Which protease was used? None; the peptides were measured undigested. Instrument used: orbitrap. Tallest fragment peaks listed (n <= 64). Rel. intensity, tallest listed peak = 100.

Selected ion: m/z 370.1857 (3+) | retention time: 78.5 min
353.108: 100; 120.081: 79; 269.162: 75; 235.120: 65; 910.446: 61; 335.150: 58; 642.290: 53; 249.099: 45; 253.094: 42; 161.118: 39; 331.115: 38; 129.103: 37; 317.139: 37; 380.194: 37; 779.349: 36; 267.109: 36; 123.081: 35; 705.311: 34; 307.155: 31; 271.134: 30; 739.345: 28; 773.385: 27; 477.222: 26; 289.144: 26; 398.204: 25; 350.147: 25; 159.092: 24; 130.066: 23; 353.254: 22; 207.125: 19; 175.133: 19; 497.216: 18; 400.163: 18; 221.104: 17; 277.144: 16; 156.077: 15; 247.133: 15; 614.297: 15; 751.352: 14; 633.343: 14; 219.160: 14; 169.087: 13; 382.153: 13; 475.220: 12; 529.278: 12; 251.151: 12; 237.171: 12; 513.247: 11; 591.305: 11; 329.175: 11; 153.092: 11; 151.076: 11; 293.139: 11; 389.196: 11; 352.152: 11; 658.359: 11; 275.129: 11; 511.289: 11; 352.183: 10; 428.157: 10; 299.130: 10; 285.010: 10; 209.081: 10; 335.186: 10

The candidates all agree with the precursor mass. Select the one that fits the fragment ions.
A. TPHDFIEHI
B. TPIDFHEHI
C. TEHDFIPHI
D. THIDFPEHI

Option A: TPHDFIEHI. Count of matched b and y ions: 6 for A, 3 for B, 1 for C and 3 for D.

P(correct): 99%
What each peak is: imm(F) (120.081); y2 (269.162); y7 (910.446); y3-H2O (380.194); y6 (773.385); y3 (398.204); y2-H2O (251.151); y5 (658.359); y4 (511.289)